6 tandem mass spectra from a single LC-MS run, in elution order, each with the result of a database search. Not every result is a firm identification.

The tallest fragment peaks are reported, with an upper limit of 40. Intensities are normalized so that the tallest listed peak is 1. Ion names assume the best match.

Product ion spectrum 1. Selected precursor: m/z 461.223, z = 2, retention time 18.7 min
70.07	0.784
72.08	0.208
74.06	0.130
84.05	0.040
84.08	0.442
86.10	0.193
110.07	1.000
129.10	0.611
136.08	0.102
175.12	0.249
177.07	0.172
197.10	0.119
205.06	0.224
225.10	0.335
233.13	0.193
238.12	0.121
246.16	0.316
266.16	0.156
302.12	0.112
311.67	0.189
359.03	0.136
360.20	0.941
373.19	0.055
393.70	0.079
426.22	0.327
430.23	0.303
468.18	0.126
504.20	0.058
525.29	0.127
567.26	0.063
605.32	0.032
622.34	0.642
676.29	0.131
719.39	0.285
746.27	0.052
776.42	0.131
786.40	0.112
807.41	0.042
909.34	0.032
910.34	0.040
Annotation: nothing assigned
Call: no reliable match

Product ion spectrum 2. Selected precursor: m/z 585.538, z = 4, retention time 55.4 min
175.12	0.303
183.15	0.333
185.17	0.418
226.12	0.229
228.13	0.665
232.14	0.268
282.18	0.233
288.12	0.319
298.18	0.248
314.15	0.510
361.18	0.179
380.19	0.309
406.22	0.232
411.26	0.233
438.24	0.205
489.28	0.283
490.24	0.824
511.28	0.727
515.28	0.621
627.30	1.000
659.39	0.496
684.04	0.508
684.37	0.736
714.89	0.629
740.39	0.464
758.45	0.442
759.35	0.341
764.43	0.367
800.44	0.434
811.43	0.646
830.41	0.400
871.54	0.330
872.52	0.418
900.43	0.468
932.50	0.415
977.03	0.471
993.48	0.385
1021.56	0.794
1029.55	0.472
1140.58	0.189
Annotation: nothing assigned
Call: not identified
Some peaks fit a peptide that may have been co-isolated: SPILVATAVAAR [z=2] - 175.12 y1 | 298.18 b3 | 411.26 b4 | 659.39 y7 | 758.45 y8 | 871.54 y9

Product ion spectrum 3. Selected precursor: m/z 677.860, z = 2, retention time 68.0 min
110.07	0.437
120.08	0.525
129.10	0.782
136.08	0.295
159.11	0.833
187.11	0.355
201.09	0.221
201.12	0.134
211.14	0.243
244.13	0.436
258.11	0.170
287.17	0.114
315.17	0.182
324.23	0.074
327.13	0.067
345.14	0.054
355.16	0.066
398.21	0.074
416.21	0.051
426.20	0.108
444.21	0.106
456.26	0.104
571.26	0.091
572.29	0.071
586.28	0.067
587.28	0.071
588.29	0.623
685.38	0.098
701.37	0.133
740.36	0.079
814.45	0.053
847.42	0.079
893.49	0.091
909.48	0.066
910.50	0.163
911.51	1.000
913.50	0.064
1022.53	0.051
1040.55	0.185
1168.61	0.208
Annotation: nothing assigned
Call: unidentified

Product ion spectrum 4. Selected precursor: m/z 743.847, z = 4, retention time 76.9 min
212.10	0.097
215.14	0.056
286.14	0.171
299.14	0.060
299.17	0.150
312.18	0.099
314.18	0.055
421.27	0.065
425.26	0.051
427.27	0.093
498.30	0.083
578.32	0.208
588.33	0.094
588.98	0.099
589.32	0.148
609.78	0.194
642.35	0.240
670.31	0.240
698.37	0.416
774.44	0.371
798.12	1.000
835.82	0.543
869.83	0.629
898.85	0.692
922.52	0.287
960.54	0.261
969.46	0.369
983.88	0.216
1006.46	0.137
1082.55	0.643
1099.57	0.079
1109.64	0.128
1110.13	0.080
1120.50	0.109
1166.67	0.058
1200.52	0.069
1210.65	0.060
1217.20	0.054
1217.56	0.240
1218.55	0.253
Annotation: nothing assigned
Call: unidentified

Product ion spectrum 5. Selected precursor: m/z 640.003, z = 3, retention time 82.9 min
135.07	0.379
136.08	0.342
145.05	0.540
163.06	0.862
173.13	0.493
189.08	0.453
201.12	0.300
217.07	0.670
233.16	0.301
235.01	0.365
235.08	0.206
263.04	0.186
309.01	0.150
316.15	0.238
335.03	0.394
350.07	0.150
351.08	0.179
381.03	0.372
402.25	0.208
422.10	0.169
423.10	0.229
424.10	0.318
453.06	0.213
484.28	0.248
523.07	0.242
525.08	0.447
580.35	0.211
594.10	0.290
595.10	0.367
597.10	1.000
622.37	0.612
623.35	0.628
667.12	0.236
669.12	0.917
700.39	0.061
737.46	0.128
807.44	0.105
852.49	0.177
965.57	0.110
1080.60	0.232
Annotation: nothing assigned
Call: unassigned

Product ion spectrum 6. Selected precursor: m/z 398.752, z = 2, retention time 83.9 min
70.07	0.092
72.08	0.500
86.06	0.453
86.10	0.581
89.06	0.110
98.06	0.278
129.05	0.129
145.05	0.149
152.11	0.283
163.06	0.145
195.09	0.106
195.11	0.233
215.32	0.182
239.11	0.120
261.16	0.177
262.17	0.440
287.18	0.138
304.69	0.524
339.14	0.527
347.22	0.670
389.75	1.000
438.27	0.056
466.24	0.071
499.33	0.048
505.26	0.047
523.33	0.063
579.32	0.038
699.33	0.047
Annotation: nothing assigned
Call: none found

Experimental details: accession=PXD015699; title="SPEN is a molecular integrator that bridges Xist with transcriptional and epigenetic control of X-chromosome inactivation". Species of origin: Mus musculus. Experimental condition: material: nuclear extract; extract: GFP-trap immunoprecipitate. Proteins were digested with trypsin. Fragment spectra were generated by HCD and measured on Q Exactive HF-X.